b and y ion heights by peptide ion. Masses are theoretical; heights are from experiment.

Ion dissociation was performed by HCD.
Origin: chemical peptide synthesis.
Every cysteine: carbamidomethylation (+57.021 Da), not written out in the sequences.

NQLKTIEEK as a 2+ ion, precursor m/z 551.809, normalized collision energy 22
147.11	23.0 y1
243.11	70.9 b2
276.16	100.0 y2
356.19	32.1 b3
405.20	12.4 y3
430.76	1.8 y7(2+)
478.76	1.9 b8(2+)
484.29	2.0 b4
494.79	19.8 y8(2+)
518.28	7.7 y4
585.34	6.3 b5
619.33	41.0 y5
698.42	5.8 b6
747.42	41.9 y6
827.46	79.7 b7
860.51	74.3 y7
956.50	22.3 b8

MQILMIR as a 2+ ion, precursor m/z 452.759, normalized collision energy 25
175.12	4.7 y1
260.11	53.2 b2
266.67	1.0 y4(2+)
288.20	4.3 y2
323.21	0.3 y5(2+)
373.19	10.1 b3
387.24	2.4 y6(2+)
419.24	13.1 y3
486.27	1.5 b4
532.33	41.8 y4
617.31	0.6 b5
645.41	100.0 y5
773.47	21.0 y6

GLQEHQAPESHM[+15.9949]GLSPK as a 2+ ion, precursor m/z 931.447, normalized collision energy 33
147.11	9.7 y1
171.11	12.1 b2
244.17	59.7 y2
299.17	28.1 b3
331.20	47.2 y3
428.21	12.6 b4
501.30	25.5 y5
565.27	73.2 b5
648.34	8.5 y6
693.33	87.1 b6
709.81	10.5 b13(2+)
717.84	28.4 y13(2+)
764.37	100.0 b7
766.35	10.9 b14(2+)
809.87	26.9 b15(2+)
872.43	8.6 y8
990.46	7.8 b9
1098.52	71.7 y10
1169.56	39.7 y11
1297.62	13.0 y12